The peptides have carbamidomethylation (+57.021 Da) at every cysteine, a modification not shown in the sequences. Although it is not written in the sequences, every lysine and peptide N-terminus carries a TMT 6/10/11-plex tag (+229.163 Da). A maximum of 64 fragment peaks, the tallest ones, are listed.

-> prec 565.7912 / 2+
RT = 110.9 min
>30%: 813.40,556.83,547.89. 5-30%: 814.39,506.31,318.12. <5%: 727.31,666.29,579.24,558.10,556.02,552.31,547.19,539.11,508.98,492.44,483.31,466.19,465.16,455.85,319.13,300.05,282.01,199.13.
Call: MFASFPTT
Est. probability: 0.70
Measured neutral mass: 1129.568 Da
Matched peaks: 318.12 (y3), 465.16 (y4), 579.24 (b3), 666.29 (b4), 813.40 (b5), 300.05 (y3-H2O), 556.83 (prec-H2O 2+), 814.39 (b5 M+1)

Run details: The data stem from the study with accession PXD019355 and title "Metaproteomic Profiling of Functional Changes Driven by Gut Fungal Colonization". The specimen is from Mus musculus. The sample: material: jejunal tissue. Protease used: trypsin. Instrument: Orbitrap Fusion Lumos (fragmentation by CID). Expect fragment mass errors of up to 0.5 m/z.